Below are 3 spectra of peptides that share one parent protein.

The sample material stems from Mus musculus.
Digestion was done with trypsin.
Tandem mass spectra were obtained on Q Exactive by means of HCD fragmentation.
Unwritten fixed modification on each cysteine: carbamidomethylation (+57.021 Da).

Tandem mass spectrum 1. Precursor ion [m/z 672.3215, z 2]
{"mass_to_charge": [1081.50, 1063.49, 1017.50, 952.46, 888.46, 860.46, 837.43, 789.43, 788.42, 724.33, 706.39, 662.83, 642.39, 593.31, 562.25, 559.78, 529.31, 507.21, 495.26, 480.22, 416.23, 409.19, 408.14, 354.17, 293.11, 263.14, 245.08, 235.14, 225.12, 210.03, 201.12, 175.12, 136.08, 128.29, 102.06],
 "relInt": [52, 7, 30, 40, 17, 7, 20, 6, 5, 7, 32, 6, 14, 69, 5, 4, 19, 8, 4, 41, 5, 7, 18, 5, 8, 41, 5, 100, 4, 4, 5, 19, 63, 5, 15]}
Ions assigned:
y1 +R: 175.12
y3 +M(+15.99)S: 409.19
y4 +A: 480.22
y5 +L: 593.31
y6 +I: 706.39
y7 +M: 837.43
y8 +D: 952.46
y9 +E: 1081.50
b2 +VY: 263.14
b4 +ED: 507.21
y4-CH4SO: 416.23
y5-CH4SO: 529.31
y6-CH4SO: 642.39
y8-CH4SO: 888.46
y9-CH4SO: 1017.50
y9-H2O: 1063.49
a2: 235.14
int ED: 245.08
int YE: 293.11
int YED: 408.14
imm(E): 102.06
imm(Y): 136.08
Possible sequences:
* VYEDMILAM(+15.99)SR	99%

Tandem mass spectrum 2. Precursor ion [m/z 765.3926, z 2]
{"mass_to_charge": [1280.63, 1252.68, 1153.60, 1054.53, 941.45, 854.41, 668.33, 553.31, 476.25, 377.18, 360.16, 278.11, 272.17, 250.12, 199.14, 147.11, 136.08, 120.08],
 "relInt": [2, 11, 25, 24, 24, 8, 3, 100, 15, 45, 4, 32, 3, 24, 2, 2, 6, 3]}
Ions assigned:
y2 +PR: 272.17
y5 +PPS: 553.31
y7 +WD: 854.41
y8 +S: 941.45
y9 +L: 1054.53
y10 +V: 1153.60
b2 +NY: 278.11
b3 +V: 377.18
b4 +V: 476.25
b3-NH3: 360.16
a2: 250.12
int VV: 199.14
imm(Y): 136.08
Possible sequences:
* NYVVLSWDPPSPR	99%

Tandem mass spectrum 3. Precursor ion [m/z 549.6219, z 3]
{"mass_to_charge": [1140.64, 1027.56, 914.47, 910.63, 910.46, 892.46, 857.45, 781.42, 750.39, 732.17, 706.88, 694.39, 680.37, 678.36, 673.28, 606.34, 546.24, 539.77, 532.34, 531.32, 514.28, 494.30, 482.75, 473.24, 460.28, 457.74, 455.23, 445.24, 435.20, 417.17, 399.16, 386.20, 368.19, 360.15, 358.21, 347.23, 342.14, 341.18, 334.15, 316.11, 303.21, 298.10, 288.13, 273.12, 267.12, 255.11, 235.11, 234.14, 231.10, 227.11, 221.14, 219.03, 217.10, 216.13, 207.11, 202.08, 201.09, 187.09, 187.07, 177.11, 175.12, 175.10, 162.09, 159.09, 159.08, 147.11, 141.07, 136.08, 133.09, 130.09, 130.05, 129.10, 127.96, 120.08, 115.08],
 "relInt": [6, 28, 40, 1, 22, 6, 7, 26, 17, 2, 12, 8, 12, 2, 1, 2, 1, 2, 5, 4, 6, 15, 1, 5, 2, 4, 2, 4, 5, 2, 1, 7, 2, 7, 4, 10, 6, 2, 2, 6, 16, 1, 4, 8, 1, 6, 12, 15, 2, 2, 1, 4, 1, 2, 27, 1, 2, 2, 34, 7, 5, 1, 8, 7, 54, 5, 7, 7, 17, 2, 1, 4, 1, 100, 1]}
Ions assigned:
y1 +R: 175.12
y2 +K: 303.21
y4 +LD: 531.32
y5 +Y: 694.39
y6 +Y: 857.45
y7 +G: 914.47
y7 2+: 457.74
y8 +I: 1027.56
y8 2+: 514.28
y9 +I: 1140.64
y10 2+ +A: 606.34
y12 2+ +GS: 678.36
y13 2+ +G: 706.88
y14 2+ +S: 750.39
b2 +FS: 235.11
b2-H2O: 217.10
a2: 207.11
int SA-H2O: 141.07
int SA: 159.08
int SGG: 202.08
int GGSA: 273.12
imm(F): 120.08
imm(Y): 136.08
Possible sequences:
* FSGGSAIIGYYLDKR	99%

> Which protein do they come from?
Myomesin 2 (Myom2, Q14BI5).

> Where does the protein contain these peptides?
NYVVLSWDPPSPR (525-537), FSGGSAIIGYYLDKR (736-750), VYEDMILAMSR (1219-1229).

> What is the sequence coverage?
In residues: 39 of 1463, or 3%.